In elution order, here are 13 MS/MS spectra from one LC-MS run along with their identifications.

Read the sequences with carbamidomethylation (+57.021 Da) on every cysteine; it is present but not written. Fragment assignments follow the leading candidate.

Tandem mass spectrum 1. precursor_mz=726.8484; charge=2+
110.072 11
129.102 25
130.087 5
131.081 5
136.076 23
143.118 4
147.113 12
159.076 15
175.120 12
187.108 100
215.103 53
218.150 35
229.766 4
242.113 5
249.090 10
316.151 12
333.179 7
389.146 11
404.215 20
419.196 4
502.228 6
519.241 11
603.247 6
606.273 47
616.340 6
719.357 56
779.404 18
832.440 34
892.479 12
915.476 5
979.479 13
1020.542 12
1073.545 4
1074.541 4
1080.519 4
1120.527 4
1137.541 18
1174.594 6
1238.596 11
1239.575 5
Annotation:
147.113 → y1
218.150 → y2
333.179 → y3
404.215 → y4
519.241 → y5
606.273 → y6
719.357 → y7
832.440 → y8
979.479 → y9
1080.519 → y10
1137.541 → y11
1238.596 → y12
215.103 → b2
316.151 → b3
1120.527 → b11
129.102 → y1-H2O
130.087 → y1-NH3
915.476 → y9-CH4SO
1073.545 → y11-CH4SO
1174.594 → y12-CH4SO
603.247 → b6-H2O
187.108 → a2
131.081 → internal TG-CO
159.076 → internal TG
249.090 → internal TM[Oxidation]
419.196 → internal GTM[Oxidation]I
1074.541 → y11-CH4SO isotope
ID: DVTGTM[Oxidation]ILSDADAK, high, 99%
Mods: oxidation on M6
Elemental formula: C59H101N15O25S
Precursor mass error: +0.6 ppm

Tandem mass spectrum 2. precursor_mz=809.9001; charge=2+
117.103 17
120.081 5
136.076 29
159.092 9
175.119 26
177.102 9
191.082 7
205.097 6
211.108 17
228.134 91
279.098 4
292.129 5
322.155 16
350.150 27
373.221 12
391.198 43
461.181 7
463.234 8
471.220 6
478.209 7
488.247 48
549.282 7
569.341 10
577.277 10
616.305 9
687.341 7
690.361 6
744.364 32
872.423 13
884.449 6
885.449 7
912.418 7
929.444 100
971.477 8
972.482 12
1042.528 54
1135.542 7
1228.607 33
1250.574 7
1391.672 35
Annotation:
175.119 → y1
488.247 → y4
616.305 → y5
687.341 → y6
744.364 → y7
872.423 → y8
929.444 → y9
1042.528 → y10
1391.672 → y12
228.134 → b2
391.198 → b3
577.277 → b4
690.361 → b5
1228.607 → b11
471.220 → y4-NH3
912.418 → y9-NH3
211.108 → b2-NH3
549.282 → a4
292.129 → internal QY
322.155 → internal YW-CO
350.150 → internal YW
463.234 → internal YWL
478.209 → internal QYW
136.076 → Y immonium
159.092 → W immonium
ID: VQYWLGQGAQPTDR, high, 99%
Mods: none
Elemental formula: C72H107N21O22
Precursor mass error: -2.7 ppm
Probable co-eluting peptide: GFYDYSGEEPVPTR (2+), giving b2 205.097, y3 373.221, y5 569.341, y8 884.449, y9 971.477

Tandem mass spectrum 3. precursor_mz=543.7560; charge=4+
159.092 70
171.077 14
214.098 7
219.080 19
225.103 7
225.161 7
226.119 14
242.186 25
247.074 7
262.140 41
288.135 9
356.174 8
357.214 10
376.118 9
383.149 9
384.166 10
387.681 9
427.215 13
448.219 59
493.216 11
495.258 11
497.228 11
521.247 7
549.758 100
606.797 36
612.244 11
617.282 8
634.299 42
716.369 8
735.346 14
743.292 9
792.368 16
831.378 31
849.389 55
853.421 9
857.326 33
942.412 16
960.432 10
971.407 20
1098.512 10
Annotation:
262.140 → y2
448.219 → y3
634.299 → y4
735.346 → y5
792.368 → y6
849.389 → y7
242.186 → b2
357.214 → b3
716.369 → b6
853.421 → b7
427.215 → b7++
521.247 → b9++
1098.512 → b10
549.758 → b10++
387.681 → y6-H2O++
831.378 → y7-H2O
225.161 → b2-NH3
219.080 → internal DM-CO
226.119 → internal PQ
247.074 → internal DM
288.135 → internal TW
376.118 → internal DME
383.149 → internal HMGG
159.092 → W immonium
ID: LKDMEVHMGGPQGGTWWDK, high, 99%
Mods: none
Elemental formula: C96H142N26O28S2
Precursor mass error: +0.9 ppm

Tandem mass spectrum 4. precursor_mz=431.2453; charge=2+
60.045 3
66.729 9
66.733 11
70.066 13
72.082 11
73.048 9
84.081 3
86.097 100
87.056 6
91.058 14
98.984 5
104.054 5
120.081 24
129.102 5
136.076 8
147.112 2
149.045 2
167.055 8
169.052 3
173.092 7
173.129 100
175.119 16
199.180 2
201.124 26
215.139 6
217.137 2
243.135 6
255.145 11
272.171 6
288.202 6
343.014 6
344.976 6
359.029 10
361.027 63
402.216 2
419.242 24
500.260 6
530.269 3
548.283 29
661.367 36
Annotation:
175.119 → y1
272.171 → y2
419.242 → y3
548.283 → y4
661.367 → y5
201.124 → b2
255.145 → y2-NH3
402.216 → y3-NH3
530.269 → y4-H2O
60.045 → a1
173.129 → a2
215.139 → internal IE-CO
243.135 → internal IE
70.066 → P immonium
86.097 → L/I immonium
120.081 → F immonium
ID: SLIEFPR, high, 99%
Mods: none
Elemental formula: C40H64N10O11
Precursor mass error: +0.5 ppm

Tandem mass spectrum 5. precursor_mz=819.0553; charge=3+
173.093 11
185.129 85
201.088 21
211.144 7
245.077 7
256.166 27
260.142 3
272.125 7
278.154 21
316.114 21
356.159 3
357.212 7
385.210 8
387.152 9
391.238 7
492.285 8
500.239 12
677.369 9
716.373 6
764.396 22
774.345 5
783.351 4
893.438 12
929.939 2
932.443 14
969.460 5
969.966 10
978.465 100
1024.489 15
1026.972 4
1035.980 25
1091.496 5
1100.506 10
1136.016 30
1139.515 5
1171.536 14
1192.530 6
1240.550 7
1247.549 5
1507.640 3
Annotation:
278.154 → y2
391.238 → y3
492.285 → y4
677.369 → y6
764.396 → y7
893.438 → y8
1024.489 → y9
1139.515 → y10
1240.550 → y11
929.939 → y16++
978.465 → y17++
1035.980 → y18++
1100.506 → y19++
1136.016 → y20++
1171.536 → y21++
185.129 → b2
256.166 → b3
385.210 → b4
500.239 → b5
260.142 → y2-H2O
969.966 → y17-NH3++
1026.972 → y18-H2O++
1091.496 → y19-H2O++
357.212 → a4
173.093 → internal AE-CO
201.088 → internal AE
245.077 → internal ED
272.125 → internal AAE
316.114 → internal AED
387.152 → internal AAED
716.373 → internal PSFRVE
ID: LAAEDPSFRVETDMESGQTIMK, high, 99%
Mods: none
Elemental formula: C103H167N27O38S2
Precursor mass error: +1.4 ppm

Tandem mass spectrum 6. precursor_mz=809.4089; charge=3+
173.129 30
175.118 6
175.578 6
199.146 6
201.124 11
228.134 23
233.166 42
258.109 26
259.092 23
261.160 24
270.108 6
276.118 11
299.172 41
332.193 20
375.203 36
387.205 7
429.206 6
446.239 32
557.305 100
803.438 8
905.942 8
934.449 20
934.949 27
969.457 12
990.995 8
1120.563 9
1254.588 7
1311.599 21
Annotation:
332.193 → y3
557.305 → y5
803.438 → y7
905.942 → y16++
934.449 → y17++
990.995 → y18++
261.160 → b2
375.203 → b3
446.239 → b4
233.166 → a2
228.134 → internal IN
299.172 → internal INA
934.949 → y17++ isotope
ID: FINALGPSTDLNDQHFVPQGQK, fairly high, 90%
Mods: none
Elemental formula: C108H164N30O34
Precursor mass error: +0.9 ppm

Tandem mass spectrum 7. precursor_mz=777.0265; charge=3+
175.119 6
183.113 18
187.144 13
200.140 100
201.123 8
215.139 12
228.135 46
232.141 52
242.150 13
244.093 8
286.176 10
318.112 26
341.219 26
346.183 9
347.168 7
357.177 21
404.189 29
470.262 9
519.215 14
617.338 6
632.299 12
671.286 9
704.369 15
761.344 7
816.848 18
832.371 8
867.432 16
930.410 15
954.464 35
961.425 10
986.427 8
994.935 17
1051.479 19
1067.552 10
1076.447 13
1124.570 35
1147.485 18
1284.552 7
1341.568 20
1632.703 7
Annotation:
175.119 → y1
232.141 → y2
347.168 → y3
404.189 → y4
519.215 → y5
632.299 → y6
761.344 → y7
961.425 → y9
1076.447 → y10
1147.485 → y11
1284.552 → y12
1341.568 → y13
671.286 → y13++
1632.703 → y15
816.848 → y15++
930.410 → y17++
994.935 → y18++
1051.479 → y19++
228.135 → b2
341.219 → b3
470.262 → b4
986.427 → y18-NH3++
200.140 → a2
244.093 → internal EN
357.177 → internal LEN
ID: NLLENIYQGHADEAEIDGDGR, high, 99%
Mods: none
Elemental formula: C97H149N29O38
Precursor mass error: -1.8 ppm

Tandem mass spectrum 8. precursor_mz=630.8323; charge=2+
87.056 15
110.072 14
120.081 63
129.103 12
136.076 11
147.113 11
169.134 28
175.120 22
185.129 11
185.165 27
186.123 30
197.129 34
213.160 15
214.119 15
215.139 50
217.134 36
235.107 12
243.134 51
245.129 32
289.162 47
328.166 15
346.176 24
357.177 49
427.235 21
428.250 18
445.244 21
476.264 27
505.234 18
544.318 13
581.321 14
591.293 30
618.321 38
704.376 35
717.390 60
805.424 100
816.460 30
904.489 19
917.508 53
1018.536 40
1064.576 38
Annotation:
175.120 → y1
476.264 → y4
591.293 → y5
704.376 → y6
805.424 → y7
904.489 → y8
1018.536 → y9
243.134 → b2
357.177 → b3
215.139 → a2
428.250 → internal NVTI
87.056 → N immonium
ID: LENVTIDMLGR, high, 99%
Mods: none
Elemental formula: C53H93N15O18S
Precursor mass error: -3.4 ppm
Probable co-eluting peptide: VPFTVVLTDNR (2+), giving b2 197.129, y2 289.162, b4 445.244, y4 505.234, y5 618.321, y6 717.390, y7 816.460, y8 917.508, y9 1064.576

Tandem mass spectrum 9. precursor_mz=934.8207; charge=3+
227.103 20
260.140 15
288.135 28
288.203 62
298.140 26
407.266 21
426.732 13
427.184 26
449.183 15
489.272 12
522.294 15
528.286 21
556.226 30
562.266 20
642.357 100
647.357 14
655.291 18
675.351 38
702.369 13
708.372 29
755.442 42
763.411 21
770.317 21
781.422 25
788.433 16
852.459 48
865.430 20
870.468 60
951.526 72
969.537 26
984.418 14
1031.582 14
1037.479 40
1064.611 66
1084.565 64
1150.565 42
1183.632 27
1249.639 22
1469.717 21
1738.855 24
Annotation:
288.203 → y2
642.357 → y6
755.442 → y7
870.468 → y8
969.537 → y9
1084.565 → y10
1183.632 → y11
1738.855 → y16
781.422 → b8
852.459 → b9
426.732 → b9++
951.526 → b10
1064.611 → b11
763.411 → b8-H2O
227.103 → internal PE
298.140 → internal PEA
427.184 → internal PEAE
556.226 → internal PEAEE
655.291 → internal PEAEEV
ID: IHTSAATVAVLPEAEEVDVDIPAADIR, fairly high, 90%
Mods: none
Elemental formula: C122H200N32O43
Precursor mass error: -1.6 ppm

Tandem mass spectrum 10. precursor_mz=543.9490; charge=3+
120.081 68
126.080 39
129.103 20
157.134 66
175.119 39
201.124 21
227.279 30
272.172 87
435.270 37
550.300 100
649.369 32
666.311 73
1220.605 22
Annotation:
175.119 → y1
435.270 → y3
550.300 → y4
649.369 → y5
666.311 → y12-NH3++
157.134 → a2
120.081 → F immonium
ID: ALPPDAAVDMVDIFR, fairly high, 90%
Mods: none
Elemental formula: C73H116N18O22S
Precursor mass error: +1.2 ppm

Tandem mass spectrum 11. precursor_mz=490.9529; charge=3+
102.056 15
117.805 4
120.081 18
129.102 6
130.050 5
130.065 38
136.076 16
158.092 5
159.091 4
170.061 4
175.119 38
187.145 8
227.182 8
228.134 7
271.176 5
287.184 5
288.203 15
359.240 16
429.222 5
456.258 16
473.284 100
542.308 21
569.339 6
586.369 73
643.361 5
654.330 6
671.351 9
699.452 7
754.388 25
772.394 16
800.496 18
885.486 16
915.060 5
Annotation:
175.119 → y1
288.203 → y2
359.240 → y3
473.284 → y4
586.369 → y5
699.452 → y6
800.496 → y7
158.092 → b2++
429.222 → b3
542.308 → b4
671.351 → b5
772.394 → b6
885.486 → b7
271.176 → y2-NH3
456.258 → y4-NH3
569.339 → y5-NH3
654.330 → b5-NH3
754.388 → b6-H2O
287.184 → a2
228.134 → internal NI
102.056 → E immonium
159.091 → W immonium
ID: KWNIETLLNALR, high, 99%
Mods: none
Elemental formula: C67H111N19O18
Precursor mass error: +1.0 ppm

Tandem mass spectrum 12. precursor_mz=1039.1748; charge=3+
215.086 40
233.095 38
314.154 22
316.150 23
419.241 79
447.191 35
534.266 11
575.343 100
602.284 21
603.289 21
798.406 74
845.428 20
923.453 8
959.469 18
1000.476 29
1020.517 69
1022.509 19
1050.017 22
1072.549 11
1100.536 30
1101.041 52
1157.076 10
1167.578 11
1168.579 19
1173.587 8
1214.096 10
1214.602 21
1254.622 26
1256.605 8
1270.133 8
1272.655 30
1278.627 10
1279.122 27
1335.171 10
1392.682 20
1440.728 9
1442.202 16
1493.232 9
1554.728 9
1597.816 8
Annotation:
575.343 → y4
798.406 → y13++
1000.476 → y17++
1050.017 → y18++
1100.536 → y19++
1157.076 → y20++
1214.096 → y21++
1278.627 → y22++
1335.171 → y23++
1392.682 → y24++
1442.202 → y25++
233.095 → b2
447.191 → b4
1270.133 → y22-NH3++
215.086 → b2-H2O
314.154 → b3-H2O
316.150 → internal TVD
602.284 → internal PFELD
1101.041 → y19++ isotope
1214.602 → y21++ isotope
1279.122 → y22++ isotope
ID: MTVDLENLTVTTSDGQSFPFELDPFRR, fairly high, 90%
Mods: none
Elemental formula: C137H211N35O46S
Precursor mass error: +1.8 ppm

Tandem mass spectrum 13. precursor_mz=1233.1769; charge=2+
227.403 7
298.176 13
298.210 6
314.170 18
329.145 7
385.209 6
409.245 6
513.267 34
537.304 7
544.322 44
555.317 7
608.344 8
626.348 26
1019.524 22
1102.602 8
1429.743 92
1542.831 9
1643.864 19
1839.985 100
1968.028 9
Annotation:
544.322 → y6
1019.524 → y10
1429.743 → y14
1542.831 → y15
1643.864 → y16
1839.985 → y18
1968.028 → y20
314.170 → b3
555.317 → b6
626.348 → b7
409.245 → b4-H2O
537.304 → b6-H2O
608.344 → b7-H2O
298.176 → internal PVT
298.210 → internal ALL
329.145 → internal VDN
ID: EALLAGAPVTLPVVDNFVDGAAVAR, fairly high, 90%
Mods: none
Elemental formula: C111H181N29O34
Precursor mass error: +2.7 ppm

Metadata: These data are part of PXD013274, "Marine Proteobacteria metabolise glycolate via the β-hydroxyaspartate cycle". The sample was sourced from Paracoccus denitrificans PD1222. Digestion protease: trypsin. Instrument: Q Exactive.